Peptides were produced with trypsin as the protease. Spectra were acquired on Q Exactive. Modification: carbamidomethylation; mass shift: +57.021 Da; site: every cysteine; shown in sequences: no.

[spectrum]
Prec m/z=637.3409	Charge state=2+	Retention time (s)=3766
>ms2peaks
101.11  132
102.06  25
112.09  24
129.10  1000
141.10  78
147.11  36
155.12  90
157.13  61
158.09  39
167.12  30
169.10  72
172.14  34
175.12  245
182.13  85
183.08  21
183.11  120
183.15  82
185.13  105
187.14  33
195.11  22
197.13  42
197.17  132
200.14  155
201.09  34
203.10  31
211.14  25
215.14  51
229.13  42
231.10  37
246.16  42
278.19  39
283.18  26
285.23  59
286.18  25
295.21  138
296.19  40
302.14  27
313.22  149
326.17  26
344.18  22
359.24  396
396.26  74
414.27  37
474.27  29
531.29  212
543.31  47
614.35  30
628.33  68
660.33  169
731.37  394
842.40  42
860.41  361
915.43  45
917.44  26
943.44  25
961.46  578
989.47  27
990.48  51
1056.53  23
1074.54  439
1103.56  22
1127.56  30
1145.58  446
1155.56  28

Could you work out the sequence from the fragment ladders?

For precursor m/z 637.3409 and charge 2+: neutral mass 1272.667 Da.

y series, C-terminal residue first, counted from water plus a proton (19.018):
y1 175.12: +156.10 = R
y2 246.16: +71.04 = A
y3 359.24: +113.08 = L/I
y4 474.27: +115.03 = D
y5 531.29: +57.02 = G
y6 660.33: +129.04 = E
y7 731.37: +71.04 = A
y8 860.41: +129.04 = E
y9 961.46: +101.05 = T
y10 1074.54: +113.08 = L/I
y11 1145.58: +71.04 = A
Last y ion to MH+: 128.09 = K

b ladder (N-terminus first), start = proton (1.007):
b2 200.14: +199.13 = a gap that could be A + K
b3 313.22: +113.08 = L/I
b4 414.27: +101.05 = T
b5 543.31: +129.04 = E
b6 614.35: +71.04 = A
b(n) 915.43: +301.08 = a gap that this step does not resolve
(MH+ - H2O) less the final b ion: 340.23 = a gap that this step does not resolve

Peptide: KALTEAEGDLAR | calculated mass: 1272.667 Da. The steps do not tell L from I, so the letters chosen there are not shown by the ladders.

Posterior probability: 0.99
Fragment assignments:
961.46,y9
1145.58,y11
1074.54,y10
359.24,y3
731.37,y7
860.41,y8
175.12,y1
531.29,y5
660.33,y6
200.14,b2
313.22,b3
295.21,b3-H2O
101.11,a1
183.11,b2-NH3
185.13,internal AL
182.13,b2-H2O
396.26,b4-H2O
628.33,precursor-H2O++
157.13,internal AL-CO
285.23,a3
215.14,internal LT
543.31,b5
915.43,b9
246.16,y2
842.40,y8-H2O
197.13,internal LT-H2O
229.13,y2-NH3
296.19,b3-NH3
158.09,y1-NH3
414.27,b4
231.10,internal TE
172.14,a2
201.09,internal EA
187.14,internal LT-CO
203.10,internal TE-CO
1127.56,y11-H2O
614.35,b6
474.27,y4
302.14,internal TEA
326.17,internal LTE-H2O
286.18,internal ALT
943.44,y9-H2O
102.06,immonium E
112.09,immonium R-NH3
1056.53,y10-H2O
344.18,internal LTE
183.08,internal EA-H2O